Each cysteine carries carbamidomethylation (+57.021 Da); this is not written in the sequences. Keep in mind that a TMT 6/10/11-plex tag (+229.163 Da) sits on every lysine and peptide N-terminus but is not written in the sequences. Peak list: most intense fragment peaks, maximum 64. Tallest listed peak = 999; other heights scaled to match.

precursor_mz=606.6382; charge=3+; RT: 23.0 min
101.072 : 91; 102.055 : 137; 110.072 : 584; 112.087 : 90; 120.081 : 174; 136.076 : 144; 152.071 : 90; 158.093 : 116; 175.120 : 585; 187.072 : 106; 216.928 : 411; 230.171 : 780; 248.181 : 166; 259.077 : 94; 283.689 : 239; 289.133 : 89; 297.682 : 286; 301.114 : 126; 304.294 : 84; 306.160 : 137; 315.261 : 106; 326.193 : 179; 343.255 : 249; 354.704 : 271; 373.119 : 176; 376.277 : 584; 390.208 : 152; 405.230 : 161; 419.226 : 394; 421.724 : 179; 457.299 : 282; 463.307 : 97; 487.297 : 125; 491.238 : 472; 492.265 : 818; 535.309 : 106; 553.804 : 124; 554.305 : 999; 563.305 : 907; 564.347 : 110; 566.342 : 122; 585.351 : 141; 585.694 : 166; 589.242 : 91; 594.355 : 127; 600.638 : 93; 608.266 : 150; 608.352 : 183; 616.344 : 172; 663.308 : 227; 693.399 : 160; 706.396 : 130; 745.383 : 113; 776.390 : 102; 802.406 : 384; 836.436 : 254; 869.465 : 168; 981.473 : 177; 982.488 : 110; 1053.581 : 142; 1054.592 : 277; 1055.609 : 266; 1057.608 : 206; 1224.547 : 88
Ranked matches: unknown

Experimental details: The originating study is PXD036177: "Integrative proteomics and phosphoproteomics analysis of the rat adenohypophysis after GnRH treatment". Sample: Rattus norvegicus. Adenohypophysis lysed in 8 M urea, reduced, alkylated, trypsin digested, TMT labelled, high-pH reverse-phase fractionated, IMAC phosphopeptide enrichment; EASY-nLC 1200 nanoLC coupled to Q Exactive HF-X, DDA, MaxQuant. The protease used was trypsin. Precursors were fragmented using HCD.